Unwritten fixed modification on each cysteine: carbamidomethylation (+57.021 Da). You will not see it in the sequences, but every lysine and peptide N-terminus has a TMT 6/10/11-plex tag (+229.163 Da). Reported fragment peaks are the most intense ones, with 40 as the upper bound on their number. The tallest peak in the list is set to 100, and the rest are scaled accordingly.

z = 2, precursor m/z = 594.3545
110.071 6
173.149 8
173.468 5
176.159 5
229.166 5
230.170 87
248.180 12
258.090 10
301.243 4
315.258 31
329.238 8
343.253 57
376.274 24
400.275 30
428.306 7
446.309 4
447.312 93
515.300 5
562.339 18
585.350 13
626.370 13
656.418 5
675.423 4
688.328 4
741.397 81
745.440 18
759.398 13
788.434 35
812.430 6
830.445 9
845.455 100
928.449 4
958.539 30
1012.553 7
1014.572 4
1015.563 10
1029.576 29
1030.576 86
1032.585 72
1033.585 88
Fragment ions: y6 at 845.455 | y2 at 447.312 | whole tag at 230.170 | b5 at 741.397 | b1 at 343.253 | y5 at 788.434 | a1 at 315.258 | b2 at 400.275 | y1 at 376.274 | y3 at 562.339 | precursor-18^2+ at 585.350 | b4 at 626.370 | b6 at 812.430
Peptide call: LGPEDAK (secure, 99%)
Modified residues: only the fixed ones | Error: -1.6 ppm | Bonds covered: 5 of 6 | Protein: DUF7918 domain-containing protein (CTHT_0042800, G0SAM4) | Location: 449-455 | Precursor neutral mass: 1186.694 Da | Order not fixed by the main ion series: P3-E4

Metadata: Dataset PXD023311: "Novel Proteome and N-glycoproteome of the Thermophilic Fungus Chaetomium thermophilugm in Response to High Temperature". Sampled organism(s): Thermochaetoides thermophila. Sample details: strain: CGMCC 3.17990; material: mycelium; medium: CCM medium; time: 3 days growth; temperature: 30, 50 and 55 °C mixed in one TMT set; fraction: 9. Peptides were produced with trypsin as the protease. Spectra were acquired by HCD fragmentation; the instrument was Q Exactive Plus.